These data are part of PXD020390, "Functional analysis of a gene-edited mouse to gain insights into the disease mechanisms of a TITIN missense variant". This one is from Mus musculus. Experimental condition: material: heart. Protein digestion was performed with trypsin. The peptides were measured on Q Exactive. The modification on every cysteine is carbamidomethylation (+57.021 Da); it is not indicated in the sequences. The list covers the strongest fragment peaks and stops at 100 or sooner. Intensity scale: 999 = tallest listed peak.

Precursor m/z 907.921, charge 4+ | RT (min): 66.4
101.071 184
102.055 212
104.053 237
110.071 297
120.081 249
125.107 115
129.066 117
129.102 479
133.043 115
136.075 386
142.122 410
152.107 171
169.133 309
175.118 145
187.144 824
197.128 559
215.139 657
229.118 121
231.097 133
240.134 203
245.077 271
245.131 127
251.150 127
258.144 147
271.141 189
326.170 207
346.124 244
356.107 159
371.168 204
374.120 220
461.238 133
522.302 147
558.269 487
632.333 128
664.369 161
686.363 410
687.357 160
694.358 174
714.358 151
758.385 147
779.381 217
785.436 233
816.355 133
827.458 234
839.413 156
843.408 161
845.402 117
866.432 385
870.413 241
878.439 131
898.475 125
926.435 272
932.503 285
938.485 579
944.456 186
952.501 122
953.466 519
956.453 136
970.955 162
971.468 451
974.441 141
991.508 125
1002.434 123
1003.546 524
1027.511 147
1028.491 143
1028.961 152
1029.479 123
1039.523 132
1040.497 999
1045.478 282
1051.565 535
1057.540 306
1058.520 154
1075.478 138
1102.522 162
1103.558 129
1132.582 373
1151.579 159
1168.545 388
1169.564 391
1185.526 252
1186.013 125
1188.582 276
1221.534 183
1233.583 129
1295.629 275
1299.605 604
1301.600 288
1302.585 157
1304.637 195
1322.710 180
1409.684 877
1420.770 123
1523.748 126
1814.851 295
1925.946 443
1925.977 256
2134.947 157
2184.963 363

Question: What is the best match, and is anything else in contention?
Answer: LTEDEVEKLMAGQEDSNGCINYEAFVKHIMAS
Confidence: 0.99

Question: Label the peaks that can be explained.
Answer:
101.071 Imm-Q
102.055 Imm-E
104.053 Imm-M
110.071 Imm-H
120.081 Imm-F
129.066 int(AG)
133.043 Imm-C(cam)
136.075 Imm-Y
187.144 a(2)
197.128 b(2)-H2O
215.139 b(2)
229.118 int(EV)
231.097 int(TE)
240.134 int(EK-H2O)
245.077 int(ED)
245.131 int(LM)
251.150 int(HI)
258.144 int(EK)
326.170 b(3)-H2O
346.124 int(TED)
356.107 int(EDE-H2O)
374.120 int(EDE)
558.269 y(5)
686.363 y(6)
785.436 y(7)
816.355 b(7)
870.413 y(15)++
932.503 y(8)
944.456 b(8)
970.955 y(17)++
1003.546 y(9)
1039.523 b(9)-H2O
1057.540 b(9)
1132.582 y(10)
1185.526 y(21)++
1188.582 b(10)
1299.605 b(12)-NH3
1409.684 y(12)
2184.963 y(19)